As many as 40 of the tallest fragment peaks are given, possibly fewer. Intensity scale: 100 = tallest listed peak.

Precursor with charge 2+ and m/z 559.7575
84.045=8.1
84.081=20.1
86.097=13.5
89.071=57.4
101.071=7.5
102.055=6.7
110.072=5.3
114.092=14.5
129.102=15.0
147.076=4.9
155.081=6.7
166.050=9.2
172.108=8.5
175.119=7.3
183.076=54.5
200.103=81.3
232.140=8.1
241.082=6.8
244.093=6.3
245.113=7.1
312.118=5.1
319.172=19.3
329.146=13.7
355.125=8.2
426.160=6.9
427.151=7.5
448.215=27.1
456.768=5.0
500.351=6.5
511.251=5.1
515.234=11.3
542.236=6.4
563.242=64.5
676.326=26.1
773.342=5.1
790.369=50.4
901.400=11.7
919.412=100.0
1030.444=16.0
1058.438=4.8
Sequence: AQENIDESGR
Conf.: 0.99
Theoretical neutral mass: 1117.5000 Da; Matched intensity: 75%; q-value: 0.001; Protein: Myosin-4 (unc-54, P02566); Location: 1071-1080; Neutral mass: 1117.500 Da
Peak assignments:
175.12: y(1)
232.14: y(2)
319.17: y(3)
448.22: y(4)
563.24: y(5)
676.33: y(6)
790.37: y(7)
919.41: y(8)
200.10: b(2)
329.15: b(3)
773.34: y(7)-NH3
901.40: y(8)-H2O
1030.44: y(9)-NH3
515.23: y(9)-H2O++
183.08: b(2)-NH3
312.12: b(3)-NH3
426.16: b(4)-NH3
172.11: a(2)
244.09: internal EN
84.05: E-H2O immonium
86.10: L/I immonium
101.07: Q immonium
102.06: E immonium

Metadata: The sample analysed here came from Caenorhabditis elegans. Worms lysed in urea, trypsin digested, diGly (K-ε-GG) antibody enrichment of Ub-peptides, C18 StageTip cleanup, label-free LC-MS/MS on Q Exactive Plus. Digestion protease: trypsin. Fragmentation type: HCD.